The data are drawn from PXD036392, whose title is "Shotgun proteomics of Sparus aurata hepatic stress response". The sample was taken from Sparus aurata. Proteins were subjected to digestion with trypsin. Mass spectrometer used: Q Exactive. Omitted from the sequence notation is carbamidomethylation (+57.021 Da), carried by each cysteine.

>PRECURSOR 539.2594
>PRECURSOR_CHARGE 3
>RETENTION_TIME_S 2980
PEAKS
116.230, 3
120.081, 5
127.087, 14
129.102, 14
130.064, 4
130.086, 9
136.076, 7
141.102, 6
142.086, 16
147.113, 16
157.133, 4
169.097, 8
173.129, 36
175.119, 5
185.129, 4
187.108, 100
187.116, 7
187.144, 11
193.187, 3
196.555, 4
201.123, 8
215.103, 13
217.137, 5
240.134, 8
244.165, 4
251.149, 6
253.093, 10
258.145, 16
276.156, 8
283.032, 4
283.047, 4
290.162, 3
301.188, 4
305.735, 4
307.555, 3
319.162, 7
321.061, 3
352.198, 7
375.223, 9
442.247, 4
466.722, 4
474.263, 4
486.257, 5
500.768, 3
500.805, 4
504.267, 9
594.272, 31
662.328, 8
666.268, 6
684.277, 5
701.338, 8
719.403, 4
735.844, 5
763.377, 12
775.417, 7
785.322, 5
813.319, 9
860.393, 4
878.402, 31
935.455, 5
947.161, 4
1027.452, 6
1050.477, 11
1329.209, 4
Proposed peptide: DVTIHDCGTIEVEK
Confidence in the match: near certain
Competing matches: nothing close
Modifications: only the fixed ones
Molecular formula: C67H110N18O26S
Calculated mass: 1614.7559 Da
Precursor mass error: +0.3 ppm
Explained intensity: 55%
Bond coverage: 9 of 13
From protein: Peptidyl-prolyl cis-trans isomerase (PPIB, A0A671WUB1)
Stretches of unproven order: D1-V2, T3-I4, G8-I10
Matched peaks: 187.108 -> a2, 173.129 -> VT-CO internal, 594.272 -> y10(2+), 258.145 -> y2-H2O, 147.113 -> y1, 129.102 -> y1-H2O, 215.103 -> b2, 1050.477 -> y9, 253.093 -> HD internal, 504.267 -> y4, 375.223 -> y3, 130.086 -> y1-NH3, 276.156 -> y2, 701.338 -> y12(2+), 201.123 -> VT internal, 775.417 -> y7, 352.198 -> TIH internal, 251.149 -> IH internal, 486.257 -> y4-H2O, 935.455 -> y8